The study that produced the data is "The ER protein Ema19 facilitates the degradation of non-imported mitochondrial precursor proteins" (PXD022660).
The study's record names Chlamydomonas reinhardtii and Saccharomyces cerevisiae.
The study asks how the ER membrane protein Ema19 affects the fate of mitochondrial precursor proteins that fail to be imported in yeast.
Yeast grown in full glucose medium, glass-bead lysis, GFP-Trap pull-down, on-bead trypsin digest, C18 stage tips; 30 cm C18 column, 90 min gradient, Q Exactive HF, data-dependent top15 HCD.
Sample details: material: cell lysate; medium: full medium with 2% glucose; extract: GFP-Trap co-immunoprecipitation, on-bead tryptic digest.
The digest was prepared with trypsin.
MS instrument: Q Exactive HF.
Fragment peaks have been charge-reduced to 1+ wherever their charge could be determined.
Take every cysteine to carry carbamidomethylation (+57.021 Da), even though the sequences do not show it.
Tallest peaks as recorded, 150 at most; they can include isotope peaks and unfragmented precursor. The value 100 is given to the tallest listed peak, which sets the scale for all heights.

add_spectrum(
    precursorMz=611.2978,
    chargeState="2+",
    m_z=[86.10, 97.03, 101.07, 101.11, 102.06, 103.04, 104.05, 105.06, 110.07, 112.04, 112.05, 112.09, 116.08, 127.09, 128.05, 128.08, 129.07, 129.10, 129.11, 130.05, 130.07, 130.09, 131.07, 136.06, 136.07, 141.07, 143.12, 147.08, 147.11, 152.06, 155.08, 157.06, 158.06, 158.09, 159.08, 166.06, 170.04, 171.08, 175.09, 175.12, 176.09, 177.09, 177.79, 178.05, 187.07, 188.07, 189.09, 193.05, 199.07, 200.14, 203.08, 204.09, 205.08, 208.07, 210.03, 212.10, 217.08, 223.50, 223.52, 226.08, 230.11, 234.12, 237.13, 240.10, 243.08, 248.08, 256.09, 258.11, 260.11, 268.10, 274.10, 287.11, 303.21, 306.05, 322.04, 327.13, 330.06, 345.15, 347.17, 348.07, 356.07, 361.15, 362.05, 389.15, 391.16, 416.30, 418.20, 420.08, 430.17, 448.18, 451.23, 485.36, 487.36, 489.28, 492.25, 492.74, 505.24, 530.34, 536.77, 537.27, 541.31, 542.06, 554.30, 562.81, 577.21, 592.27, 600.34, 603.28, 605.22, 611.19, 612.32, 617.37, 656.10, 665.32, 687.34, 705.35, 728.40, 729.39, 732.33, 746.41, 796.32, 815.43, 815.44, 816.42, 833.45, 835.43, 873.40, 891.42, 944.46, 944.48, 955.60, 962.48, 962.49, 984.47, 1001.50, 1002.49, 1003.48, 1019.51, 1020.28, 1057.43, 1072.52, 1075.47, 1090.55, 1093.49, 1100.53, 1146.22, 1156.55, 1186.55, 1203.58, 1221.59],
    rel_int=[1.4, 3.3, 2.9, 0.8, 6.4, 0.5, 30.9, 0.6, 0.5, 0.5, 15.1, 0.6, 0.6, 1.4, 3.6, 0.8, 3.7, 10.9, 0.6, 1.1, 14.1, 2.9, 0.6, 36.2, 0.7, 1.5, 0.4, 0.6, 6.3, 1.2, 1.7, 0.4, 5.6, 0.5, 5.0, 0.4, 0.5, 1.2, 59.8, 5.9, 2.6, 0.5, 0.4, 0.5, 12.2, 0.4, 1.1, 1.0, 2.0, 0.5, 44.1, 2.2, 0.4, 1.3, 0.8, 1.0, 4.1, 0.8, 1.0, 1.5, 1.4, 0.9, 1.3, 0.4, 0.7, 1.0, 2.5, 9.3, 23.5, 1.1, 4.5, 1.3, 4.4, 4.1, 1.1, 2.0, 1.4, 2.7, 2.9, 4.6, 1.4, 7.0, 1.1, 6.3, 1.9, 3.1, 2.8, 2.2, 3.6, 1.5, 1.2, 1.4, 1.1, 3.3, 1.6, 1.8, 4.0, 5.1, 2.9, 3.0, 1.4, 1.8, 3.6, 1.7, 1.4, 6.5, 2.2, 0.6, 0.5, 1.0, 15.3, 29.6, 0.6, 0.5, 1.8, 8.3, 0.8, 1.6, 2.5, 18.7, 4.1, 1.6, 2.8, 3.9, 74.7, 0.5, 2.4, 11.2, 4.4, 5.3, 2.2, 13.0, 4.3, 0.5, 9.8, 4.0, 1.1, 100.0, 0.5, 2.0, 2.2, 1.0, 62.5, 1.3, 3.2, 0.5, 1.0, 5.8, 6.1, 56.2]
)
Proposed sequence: MAGESESNLRK, very strong, 99%
Chemical formula: C48H84N16O19S
Error: -0.7 ppm
Explained intensity: 70%
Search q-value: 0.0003
Residues the ladder does not order: none
Fragment annotation:
147.11  y1
303.21  y2
416.30  y3
530.34  y4
617.37  y5
746.41  y6
833.45  y7
962.49  y8
1019.51  y9
1090.55  y10
203.08  b2
260.11  b3
389.15  b4
605.22  b6
1075.47  b10
129.10  y1-H2O
130.09  y1-NH3
728.40  y6-H2O
729.39  y6-NH3
815.44  y7-H2O
816.42  y7-NH3
944.48  y8-H2O
1001.50  y9-H2O
1002.49  y9-NH3
536.77  y10-H2O(2+)
537.27  y10-NH3(2+)
175.09  a2
361.15  a4
1221.59  parent
101.07  int AG-CO
129.07  int AG
159.08  int GE-CO
187.07  int GE
189.09  int ES-CO
199.07  int ES-H2O
217.08  int ES
240.10  int AGE-H2O
256.09  int GES-H2O
258.11  int AGE
274.10  int GES
86.10  Imm-L/I
101.11  Imm-K
102.06  Imm-E
104.05  Imm-M
112.09  Imm-R-NH3
129.11  Imm-R
105.06  Imm-M isotope
176.09  a2 isotope
188.07  int GE isotope
204.09  b2 isotope